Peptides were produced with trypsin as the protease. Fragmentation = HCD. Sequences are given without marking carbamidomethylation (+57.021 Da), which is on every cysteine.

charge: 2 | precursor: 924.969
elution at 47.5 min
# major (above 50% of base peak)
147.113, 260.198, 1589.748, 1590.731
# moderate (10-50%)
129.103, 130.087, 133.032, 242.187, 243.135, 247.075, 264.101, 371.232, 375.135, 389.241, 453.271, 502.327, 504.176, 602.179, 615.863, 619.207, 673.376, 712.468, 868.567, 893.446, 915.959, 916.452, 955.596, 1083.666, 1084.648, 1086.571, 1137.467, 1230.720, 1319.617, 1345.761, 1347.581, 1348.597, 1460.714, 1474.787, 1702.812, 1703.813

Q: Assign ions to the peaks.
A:
  147.11 y1 +K
  260.20 y2 +L
  389.24 y3 +E
  502.33 y4 +L
  712.47 y6 +PI
  868.57 y7 +R
  955.60 y8 +S
  1083.67 y9 +Q
  1230.72 y10 +F
  615.86 y10++
  1345.76 y11 +D
  673.38 y11++
  1474.79 y12 +E
  247.08 b2 +MN[+0.9840]
  375.14 b3 +Q
  504.18 b4 +E
  619.21 b5 +D
  1137.47 b9
  1347.58 b11 +PI
  1589.75 b13 +LE
  1702.81 b14 +L
  129.10 y1-H2O
  130.09 y1-NH3
  242.19 y2-H2O
  371.23 y3-H2O
  602.18 b5-NH3
  1319.62 a11
  915.96 prec-H2O++
  916.45 prec-NH3++
  243.14 int(LE)
  453.27 int(PILE)
  1703.81 b14 13C

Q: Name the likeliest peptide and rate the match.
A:
  MN[+0.9840]QEDFQSRPILELK - 98%

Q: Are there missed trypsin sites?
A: None.

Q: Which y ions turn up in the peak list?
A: y1, y2, y3, y4, y6, y7, y8, y9, y10, y11 and y12.

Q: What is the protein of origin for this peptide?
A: Engulfment and cell motility protein 1 (ELMO1, Q92556), residues 523 to 537.